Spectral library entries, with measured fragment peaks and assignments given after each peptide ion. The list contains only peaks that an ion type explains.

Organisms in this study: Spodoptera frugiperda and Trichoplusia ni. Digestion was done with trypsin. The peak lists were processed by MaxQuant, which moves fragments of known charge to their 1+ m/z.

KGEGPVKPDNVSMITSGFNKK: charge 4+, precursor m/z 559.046
120.081/7 imm(F)
129.103/31 y1-H2O
147.113/5 y1
226.119/4 b5-H2O²⁺
243.146/4 internal NK
327.129/12 internal PDN
340.690/14 y6²⁺
382.206/4 y7-H2O²⁺
403.551/4 b12³⁺
511.774/4 b10²⁺
536.316/5 y4
568.309/17 b6
593.341/20 y5
640.335/5 y18³⁺
680.377/64 y6
781.418/100 y7
894.509/14 y8
1112.582/5 y10
1121.601/21 b11
1191.622/49 b12-NH3
1208.625/42 b12
1321.655/24 b13-H2O
1339.668/51 b13
Confidence in the match: firm, 99%